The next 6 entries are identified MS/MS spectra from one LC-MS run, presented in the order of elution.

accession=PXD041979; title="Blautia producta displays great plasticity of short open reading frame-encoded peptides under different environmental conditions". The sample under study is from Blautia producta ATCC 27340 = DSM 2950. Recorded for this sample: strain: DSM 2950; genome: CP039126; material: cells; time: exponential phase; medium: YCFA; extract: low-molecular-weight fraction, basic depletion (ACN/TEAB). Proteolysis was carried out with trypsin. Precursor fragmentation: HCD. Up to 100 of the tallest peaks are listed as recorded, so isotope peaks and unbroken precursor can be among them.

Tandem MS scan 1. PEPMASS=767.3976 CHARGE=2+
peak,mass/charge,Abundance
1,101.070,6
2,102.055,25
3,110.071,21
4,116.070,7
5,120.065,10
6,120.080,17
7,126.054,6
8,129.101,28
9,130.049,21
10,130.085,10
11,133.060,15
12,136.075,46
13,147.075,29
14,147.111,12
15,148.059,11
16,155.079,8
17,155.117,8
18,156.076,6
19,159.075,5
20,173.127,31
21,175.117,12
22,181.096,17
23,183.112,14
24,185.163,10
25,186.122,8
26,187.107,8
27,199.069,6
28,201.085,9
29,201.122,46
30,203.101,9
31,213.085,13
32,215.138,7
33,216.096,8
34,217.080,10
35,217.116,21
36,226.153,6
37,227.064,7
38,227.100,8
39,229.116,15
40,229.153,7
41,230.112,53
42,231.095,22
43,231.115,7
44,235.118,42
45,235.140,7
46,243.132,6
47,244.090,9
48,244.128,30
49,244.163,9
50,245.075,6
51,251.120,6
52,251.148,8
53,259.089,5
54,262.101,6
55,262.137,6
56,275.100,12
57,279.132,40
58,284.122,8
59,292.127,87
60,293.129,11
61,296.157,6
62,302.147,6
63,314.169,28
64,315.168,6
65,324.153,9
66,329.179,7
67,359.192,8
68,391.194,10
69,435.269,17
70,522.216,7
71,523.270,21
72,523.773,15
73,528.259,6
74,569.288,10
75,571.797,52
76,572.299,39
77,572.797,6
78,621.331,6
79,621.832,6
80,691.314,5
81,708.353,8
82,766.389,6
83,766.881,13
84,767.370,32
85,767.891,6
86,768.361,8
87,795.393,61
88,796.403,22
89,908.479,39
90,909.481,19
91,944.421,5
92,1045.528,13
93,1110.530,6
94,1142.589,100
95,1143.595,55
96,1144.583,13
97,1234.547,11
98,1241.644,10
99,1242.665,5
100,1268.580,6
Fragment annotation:
ion	m/z
y1 +R	175.117
y3 +IF	435.269
y7	795.393
y8 +I	908.479
y9 +H	1045.528
y9^2	523.270
y10 +P	1142.589
y10^2	571.797
y11 +V	1241.644
y11^2	621.331
b2 +YQ	292.127
b3 +V	391.194
b2-NH3	275.100
int(ISTG)	359.192
imm. Q	101.070
imm. H	110.071
imm. F	120.080
imm. Y	136.075
b2+i	293.129
y9^2+i	523.773
y10^2+i	572.299
y10^2+2i	572.797
y11^2+i	621.832
y7+i	796.403
y8+i	909.481
y10+i	1143.595
Top candidate: YQVPHISTGDIFR via the M+1 peak, almost certain, 99%
Elemental formula: C70H105N19O20 | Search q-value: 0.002 | Observed mass: 1532.781 Da (M+1 peak) | Order taken from the database: Y1-Q2, S7-D10, I11-F12

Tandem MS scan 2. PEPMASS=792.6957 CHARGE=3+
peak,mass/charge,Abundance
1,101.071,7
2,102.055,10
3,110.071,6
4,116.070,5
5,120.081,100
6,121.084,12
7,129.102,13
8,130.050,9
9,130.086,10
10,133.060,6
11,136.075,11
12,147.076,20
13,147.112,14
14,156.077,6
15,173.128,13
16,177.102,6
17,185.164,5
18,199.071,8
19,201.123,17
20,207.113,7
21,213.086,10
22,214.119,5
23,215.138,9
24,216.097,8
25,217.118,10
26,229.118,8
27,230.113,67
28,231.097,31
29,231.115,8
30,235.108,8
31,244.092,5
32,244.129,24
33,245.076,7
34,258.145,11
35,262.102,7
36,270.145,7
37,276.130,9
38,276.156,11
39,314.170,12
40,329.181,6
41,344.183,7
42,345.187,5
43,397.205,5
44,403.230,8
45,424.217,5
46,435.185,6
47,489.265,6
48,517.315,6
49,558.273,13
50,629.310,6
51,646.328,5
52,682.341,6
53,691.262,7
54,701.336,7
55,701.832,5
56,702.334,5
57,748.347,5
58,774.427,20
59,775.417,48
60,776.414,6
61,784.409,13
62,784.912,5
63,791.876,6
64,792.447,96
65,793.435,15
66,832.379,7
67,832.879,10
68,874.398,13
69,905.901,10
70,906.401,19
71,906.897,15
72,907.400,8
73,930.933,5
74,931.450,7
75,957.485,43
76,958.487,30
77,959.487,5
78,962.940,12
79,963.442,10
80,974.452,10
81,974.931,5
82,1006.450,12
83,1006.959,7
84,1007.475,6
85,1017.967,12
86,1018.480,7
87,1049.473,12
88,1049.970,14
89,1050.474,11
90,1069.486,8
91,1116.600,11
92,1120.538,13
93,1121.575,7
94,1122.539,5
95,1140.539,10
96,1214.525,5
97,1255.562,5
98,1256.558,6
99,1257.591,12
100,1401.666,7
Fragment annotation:
ion	m/z
y1 +K	147.112
y2 +E	276.156
y4 +NV	489.265
y8	957.485
y9 +Y	1120.538
y10 +H	1257.591
y10^2	629.310
y12 +GS	1401.666
y12^2	701.336
y14^2 +FD	832.379
y15^2 +M[Oxidation]	905.901
b3 +AGF	276.130
b19^2	1049.473
y1-H2O	129.102
y1-NH3	130.086
y2-H2O	258.145
a2	101.071
int(PIEENV)	682.341
imm. E	102.055
imm. H	110.071
imm. F	120.081
imm. Y	136.075
imm. F+i	121.084
y12^2+i	701.832
y12^2+2i	702.334
y14^2+i	832.879
y15^2+i	906.401
y15^2+2i	906.897
y15^2+3i	907.400
y8+i	958.487
y8+2i	959.487
b19^2+i	1049.970
b19^2+2i	1050.474
Top candidate: AGFSSIM[Oxidation]FDGSHYPIEENVEK via the M+3 peak, almost certain, 99%
Elemental formula: C105H153N25O36S | Observed mass: 2375.065 Da (M+3 peak) | Order taken from the database: A1-F3, S4-I6, F8-D9, G10-S11, P14-E17, N18-V19

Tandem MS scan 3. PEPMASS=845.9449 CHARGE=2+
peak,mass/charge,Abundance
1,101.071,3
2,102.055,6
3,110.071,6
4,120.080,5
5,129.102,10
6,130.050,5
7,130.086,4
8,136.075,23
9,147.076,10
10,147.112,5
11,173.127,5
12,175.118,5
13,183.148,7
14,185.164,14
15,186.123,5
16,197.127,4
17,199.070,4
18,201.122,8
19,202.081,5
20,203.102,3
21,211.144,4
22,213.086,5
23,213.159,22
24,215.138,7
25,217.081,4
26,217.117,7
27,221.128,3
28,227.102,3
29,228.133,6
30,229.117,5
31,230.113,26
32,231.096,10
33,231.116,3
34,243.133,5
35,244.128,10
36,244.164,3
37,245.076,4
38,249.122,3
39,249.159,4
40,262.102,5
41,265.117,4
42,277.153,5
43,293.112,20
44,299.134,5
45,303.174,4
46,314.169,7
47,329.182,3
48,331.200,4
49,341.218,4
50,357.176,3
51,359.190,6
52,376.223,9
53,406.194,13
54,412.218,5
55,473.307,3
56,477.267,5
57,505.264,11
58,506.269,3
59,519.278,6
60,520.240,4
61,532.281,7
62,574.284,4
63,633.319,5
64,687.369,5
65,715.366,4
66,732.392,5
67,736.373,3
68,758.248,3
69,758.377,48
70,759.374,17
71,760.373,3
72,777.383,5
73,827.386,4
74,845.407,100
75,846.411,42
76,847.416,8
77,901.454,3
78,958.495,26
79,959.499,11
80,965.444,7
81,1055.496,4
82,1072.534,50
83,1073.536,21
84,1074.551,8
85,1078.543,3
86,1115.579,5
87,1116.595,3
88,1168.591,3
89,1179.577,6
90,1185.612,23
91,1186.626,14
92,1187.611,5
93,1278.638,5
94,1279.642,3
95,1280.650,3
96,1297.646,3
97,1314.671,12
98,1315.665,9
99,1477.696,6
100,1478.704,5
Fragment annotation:
ion	m/z
y1 +R	175.118
y3 +GA	303.174
y6 +SAA	532.281
y8 +PE	758.377
y10 +IS	958.495
y11 +N	1072.534
y12 +L	1185.612
y13 +E	1314.671
y14 +Y	1477.696
b2 +VL	213.159
b3 +Y	376.223
b4 +E	505.264
b6 +LN	732.392
y9-H2O	827.386
y11-NH3	1055.496
y12-NH3	1168.591
y13-NH3	1297.646
b6-NH3	715.366
a2	185.164
a4	477.267
int(IS-CO)	173.127
int(ES-H2O)	199.070
int(IS)	201.122
int(EL-CO)	215.138
int(ES)	217.081
int(PE)	227.102
int(LN)	228.133
int(SAA)	230.113
int(EL)	243.133
int(LY-CO)	249.159
int(YE-CO)	265.117
int(LY)	277.153
int(YE)	293.112
int(LNI)	341.218
int(ELN)	357.176
int(LYE)	406.194
int(NISP)	412.218
int(LYEL)	519.278
int(YELN)	520.240
imm. E	102.055
imm. Y	136.075
int(SAA)+i	231.116
b4+i	506.269
y8+i	759.374
y8+2i	760.373
y10+i	959.499
y11+i	1073.536
y13+i	1315.665
y14+i	1478.704
Top candidate: VLYELNISPESAAGAR via the M+1 peak, almost certain, 99%
Elemental formula: C74H120N20O25 | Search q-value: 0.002 | Observed mass: 1689.875 Da (M+1 peak) | Order taken from the database: V1-L2, I7-S8, P9-E10, S11-A13, G14-A15

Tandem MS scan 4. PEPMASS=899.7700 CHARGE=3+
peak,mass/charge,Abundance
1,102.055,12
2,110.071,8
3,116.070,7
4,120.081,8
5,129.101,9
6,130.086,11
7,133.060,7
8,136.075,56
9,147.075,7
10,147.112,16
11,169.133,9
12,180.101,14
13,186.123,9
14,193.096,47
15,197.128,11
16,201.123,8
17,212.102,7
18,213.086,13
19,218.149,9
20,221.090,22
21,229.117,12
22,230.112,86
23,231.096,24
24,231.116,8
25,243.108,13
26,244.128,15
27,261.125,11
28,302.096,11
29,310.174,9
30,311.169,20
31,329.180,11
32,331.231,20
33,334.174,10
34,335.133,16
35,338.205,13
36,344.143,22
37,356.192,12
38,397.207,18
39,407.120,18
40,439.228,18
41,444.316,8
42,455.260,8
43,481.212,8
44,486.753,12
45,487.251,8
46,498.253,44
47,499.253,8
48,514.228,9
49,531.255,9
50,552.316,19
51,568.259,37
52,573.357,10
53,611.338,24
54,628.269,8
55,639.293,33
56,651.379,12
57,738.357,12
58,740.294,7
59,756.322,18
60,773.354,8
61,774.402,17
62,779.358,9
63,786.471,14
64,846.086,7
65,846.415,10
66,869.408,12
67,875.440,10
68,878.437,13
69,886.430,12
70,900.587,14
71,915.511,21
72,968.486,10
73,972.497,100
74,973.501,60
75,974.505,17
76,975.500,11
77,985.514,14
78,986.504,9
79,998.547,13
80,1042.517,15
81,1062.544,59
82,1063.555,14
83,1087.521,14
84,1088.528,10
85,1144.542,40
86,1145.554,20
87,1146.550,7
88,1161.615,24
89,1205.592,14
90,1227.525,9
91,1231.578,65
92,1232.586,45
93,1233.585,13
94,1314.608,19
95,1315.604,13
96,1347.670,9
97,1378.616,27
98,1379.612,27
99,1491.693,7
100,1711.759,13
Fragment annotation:
ion	m/z
y1 +K	147.112
y2 +Y	310.174
y3 +S	397.207
y4 +T	498.253
y5 +I	611.338
y6 +Y	774.402
y7 +T	875.440
y8 +P	972.497
y8^2	486.753
y9 +D	1087.521
y10 +G	1144.542
y11 +S	1231.578
y12 +M[Oxidation]	1378.616
y13 +I	1491.693
y15 +GY	1711.759
b2 +GY	221.090
b3 +N	335.133
b5 +PV	531.255
b7 +NQ	773.354
b8 +I	886.430
b9 +V	985.514
b10 +G	1042.517
b11 +Y	1205.592
y1-H2O	129.101
y1-NH3	130.086
y2-NH3^2	147.075
y12-CH4SO	1314.608
b5-NH3	514.228
b6-NH3	628.269
b7-NH3	756.322
b8-NH3	869.408
b9-NH3	968.486
a2	193.096
int(PV-CO)	169.133
int(PV)	197.128
int(NP)	212.102
int(DP)	213.086
int(NQ)	243.108
int(IM[Oxidation])	261.125
int(NPV)	311.169
int(GYI)	334.174
int(NQI)	356.192
int(M[Oxidation]SGD)	407.120
int(PVNQ)	439.228
int(VNQI)	455.260
int(GYIM[Oxidation])	481.212
int(PVNQIV)	651.379
imm. Y	136.075
y8^2+i	487.251
y4+i	499.253
y8+i	973.501
y8+2i	974.505
y8+3i	975.500
y9+i	1088.528
y10+i	1145.554
y10+2i	1146.550
y11+i	1232.586
y11+2i	1233.585
y12-CH4SO+i	1315.604
y12+i	1379.612
Top candidate: GYNPVNQIVGYIM[Oxidation]SGDPTYITSYK via the M+1 peak, almost certain, 99%
Elemental formula: C122H182N28O39S | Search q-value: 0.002 | Observed mass: 2696.288 Da (M+1 peak) | Order taken from the database: G1-Y2, P4-V5, N6-Q7

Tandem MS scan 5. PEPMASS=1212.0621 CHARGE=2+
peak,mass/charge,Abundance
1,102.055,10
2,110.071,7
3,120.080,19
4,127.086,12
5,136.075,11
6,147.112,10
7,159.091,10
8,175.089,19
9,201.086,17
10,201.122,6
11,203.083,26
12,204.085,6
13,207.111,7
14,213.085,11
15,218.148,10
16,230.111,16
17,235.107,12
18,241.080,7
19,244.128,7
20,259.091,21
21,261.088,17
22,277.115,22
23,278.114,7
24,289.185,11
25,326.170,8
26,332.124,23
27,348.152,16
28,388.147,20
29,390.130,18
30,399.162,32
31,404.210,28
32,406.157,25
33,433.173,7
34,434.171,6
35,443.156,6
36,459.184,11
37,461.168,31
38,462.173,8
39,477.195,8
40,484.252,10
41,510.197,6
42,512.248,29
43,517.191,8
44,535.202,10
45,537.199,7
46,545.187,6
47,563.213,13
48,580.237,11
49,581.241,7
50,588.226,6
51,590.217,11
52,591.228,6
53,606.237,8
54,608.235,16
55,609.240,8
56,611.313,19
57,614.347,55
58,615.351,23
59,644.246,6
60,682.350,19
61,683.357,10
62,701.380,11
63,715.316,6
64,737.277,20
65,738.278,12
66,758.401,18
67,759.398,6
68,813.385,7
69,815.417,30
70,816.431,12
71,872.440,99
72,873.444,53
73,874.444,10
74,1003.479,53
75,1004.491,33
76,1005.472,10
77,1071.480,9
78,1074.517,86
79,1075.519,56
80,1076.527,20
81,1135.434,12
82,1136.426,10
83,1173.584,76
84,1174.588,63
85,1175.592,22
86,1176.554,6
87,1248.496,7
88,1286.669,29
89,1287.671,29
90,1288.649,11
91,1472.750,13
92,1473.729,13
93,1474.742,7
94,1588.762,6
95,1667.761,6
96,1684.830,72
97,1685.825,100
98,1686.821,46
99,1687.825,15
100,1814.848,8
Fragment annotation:
ion	m/z
y1 +K	147.112
y2 +A	218.148
y3 +A	289.185
y4 +D	404.210
y6 +PI	614.347
y7 +S	701.380
y8 +G	758.401
y9 +G	815.417
y10 +G	872.440
y11 +M	1003.479
y12 +A	1074.517
y13 +V	1173.584
y14 +I	1286.669
y15 +W	1472.750
y17 +PD	1684.830
b2 +AM	203.083
b3 +E	332.124
b4 +E	461.168
b5 +F	608.235
b6 +E	737.277
b9 +PDW	1135.434
y2-NH3	201.122
b4-H2O	443.156
a2	175.089
a4	433.173
a5	580.237
int(PD)	213.085
int(EE-H2O)	241.080
int(EE)	259.091
int(ME)	261.088
int(EF)	277.115
int(PID)	326.170
int(EEF-H2O)	388.147
int(MEE)	390.130
int(PDW)	399.162
int(EEF)	406.157
int(PDWI)	512.248
int(EEFE)	535.202
int(MEEF)	537.199
int(PDWIV)	611.313
int(PDWIVA)	682.350
imm. E	102.055
imm. F	120.080
imm. W	159.091
b2+i	204.085
b4+i	462.173
a5+i	581.241
b5+i	609.240
y6+i	615.351
int(PDWIVA)+i	683.357
b6+i	738.278
y8+i	759.398
y10+i	873.444
y10+2i	874.444
y11+i	1004.491
y12+i	1075.519
y12+2i	1076.527
y13+i	1174.588
y13+2i	1175.592
y14+i	1287.671
y17+i	1685.825
y17+2i	1686.821
y17+3i	1687.825
Top candidate: AMEEFEPDWIVAMGGGSPIDAAK via the M+2 peak, almost certain, 99%
Elemental formula: C107H161N25O35S2 | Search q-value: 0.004 | Observed mass: 2422.110 Da (M+2 peak) | Order taken from the database: A1-M2, P7-D8, P18-I19

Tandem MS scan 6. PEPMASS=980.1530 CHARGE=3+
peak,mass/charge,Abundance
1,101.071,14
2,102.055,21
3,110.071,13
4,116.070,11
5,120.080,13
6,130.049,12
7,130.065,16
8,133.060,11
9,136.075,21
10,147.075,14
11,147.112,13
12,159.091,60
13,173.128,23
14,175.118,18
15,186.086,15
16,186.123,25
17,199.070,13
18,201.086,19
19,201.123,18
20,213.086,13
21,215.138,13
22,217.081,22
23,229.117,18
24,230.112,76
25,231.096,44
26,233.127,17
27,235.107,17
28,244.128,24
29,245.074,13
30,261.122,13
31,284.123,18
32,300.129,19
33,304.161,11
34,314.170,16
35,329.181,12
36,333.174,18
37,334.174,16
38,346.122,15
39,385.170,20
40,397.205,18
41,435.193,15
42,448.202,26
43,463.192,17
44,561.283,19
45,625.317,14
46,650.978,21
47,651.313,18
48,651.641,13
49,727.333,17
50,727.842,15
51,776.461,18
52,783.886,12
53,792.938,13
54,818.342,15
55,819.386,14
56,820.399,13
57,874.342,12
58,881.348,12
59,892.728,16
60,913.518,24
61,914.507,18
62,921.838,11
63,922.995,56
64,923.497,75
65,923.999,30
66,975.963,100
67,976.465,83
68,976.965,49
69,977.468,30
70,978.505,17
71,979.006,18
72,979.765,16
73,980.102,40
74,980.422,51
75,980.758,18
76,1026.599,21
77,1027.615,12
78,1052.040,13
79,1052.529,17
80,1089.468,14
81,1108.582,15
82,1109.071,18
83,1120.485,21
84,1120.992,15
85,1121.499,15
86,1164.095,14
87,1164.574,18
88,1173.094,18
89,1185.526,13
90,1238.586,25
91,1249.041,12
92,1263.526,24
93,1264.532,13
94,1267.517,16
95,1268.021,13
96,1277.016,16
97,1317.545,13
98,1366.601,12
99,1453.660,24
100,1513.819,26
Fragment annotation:
ion	m/z
y1 +R	175.118
y6	776.461
y7 +H	913.518
y8 +L	1026.599
y13	1513.819
y14^2 +A	792.938
y16^2 +PY	922.995
y18^2 +EE	1052.040
y19^2 +L	1108.582
b2 +AN	186.086
b3 +N	300.129
b4 +Y	463.192
y17-H2O^2	978.505
y20-NH3^2	1164.095
b7-NH3	818.342
a4	435.193
imm. Q	101.071
imm. E	102.055
imm. H	110.071
imm. F	120.080
imm. Y	136.075
y16^2+i	923.497
y16^2+2i	923.999
y17-H2O^2+i	979.006
Top candidate: ANNYMQLEEPYAGETTVLHFLEVLR via the M+1 peak, highly likely, 85% or ANNYMQ[Deamidated]LEEPYAGETTVLHFLEVLR, less likely, 10%
The 1 Da shift has two readings: isotope or deamidation.
Elemental formula: C132H201N33O41S | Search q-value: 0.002 | Observed mass: 2937.437 Da (M+1 peak) | Order taken from the database: A1-N2, M5-Q6, P10-Y11, G13-V17, F20-L24